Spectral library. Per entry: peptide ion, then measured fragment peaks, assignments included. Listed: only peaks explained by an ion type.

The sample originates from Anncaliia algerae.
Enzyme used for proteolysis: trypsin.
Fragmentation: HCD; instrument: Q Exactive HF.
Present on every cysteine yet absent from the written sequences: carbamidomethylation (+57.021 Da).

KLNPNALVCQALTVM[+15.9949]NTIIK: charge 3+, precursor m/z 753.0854
101.071 259 Q immonium
129.102 522 y1-H2O
130.086 286 y1-NH3
133.043 562 C(cam) immonium
147.113 599 y1
172.107 78 int QA-CO
173.128 129 int TV-CO
183.113 153 int TV-H2O
187.144 88 y3++
200.103 102 int QA
201.122 103 int TV
212.103 228 int NP
215.139 134 int LT
228.136 131 int LN
242.185 107 b2
260.107 114 int VC
260.197 299 y2
262.086 89 int M[+15.9949]N
283.140 378 int PNA
284.166 79 b5++
289.097 539 int CQ
319.684 105 b6++
339.202 174 b3-NH3
345.125 121 int M[+15.9949]NT-H2O
356.229 243 b3
360.137 334 int CQA
363.132 110 int M[+15.9949]NT
373.279 108 y3
376.226 64 b7++
388.164 86 int VCQ
396.224 142 int PNAL
397.181 90 int NPNA
425.758 123 b8++
468.266 80 y8++
474.331 136 y4
495.290 259 int PNALV
505.777 94 b9++
588.369 233 y5
605.324 318 b11++
638.365 443 b6
655.322 92 int PNALVC
734.417 95 b7-NH3
735.409 410 y6
751.443 685 b7
770.475 193 y7-CH4SO
834.482 331 y7
850.515 999 b8
871.523 356 y8-CH4SO
935.521 691 y8
1048.604 367 y9
1055.643 119 y10-CH4SO
1119.631 166 y10
1209.630 170 b11
Chance of being right: 99%